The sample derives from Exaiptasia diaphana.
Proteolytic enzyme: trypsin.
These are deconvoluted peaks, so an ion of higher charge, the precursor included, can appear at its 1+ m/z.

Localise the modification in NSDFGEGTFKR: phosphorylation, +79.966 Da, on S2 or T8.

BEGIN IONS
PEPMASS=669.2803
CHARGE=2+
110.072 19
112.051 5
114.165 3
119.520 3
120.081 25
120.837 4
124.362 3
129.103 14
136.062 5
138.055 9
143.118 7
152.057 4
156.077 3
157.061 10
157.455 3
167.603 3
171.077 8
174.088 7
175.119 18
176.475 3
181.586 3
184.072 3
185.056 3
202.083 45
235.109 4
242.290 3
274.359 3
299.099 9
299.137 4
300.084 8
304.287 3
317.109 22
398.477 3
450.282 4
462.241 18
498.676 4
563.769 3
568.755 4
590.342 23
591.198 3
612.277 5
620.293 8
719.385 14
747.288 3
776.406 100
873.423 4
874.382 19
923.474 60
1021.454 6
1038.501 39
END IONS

T8 fits b2 at 202.083, b3 at 317.109 and y7 at 874.382; the alternative, S2, fails to. site: T8 | peptide: NSDFGEGT[+79.9663]FKR.

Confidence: 99%
Identified fragments:
120.081 Imm-F
174.088 a2
175.119 y1
184.072 b2-H2O
185.056 b2-NH3
202.083 b2
299.099 b3-H2O
300.084 b3-NH3
317.109 b3
450.282 y3
462.241 y8-H3PO4++
590.342 y5-H3PO4
620.293 p-H3PO4++
719.385 y6-H3PO4
776.406 y7-H3PO4
874.382 y7
923.474 y8-H3PO4
1021.454 y8
1038.501 y9-H3PO4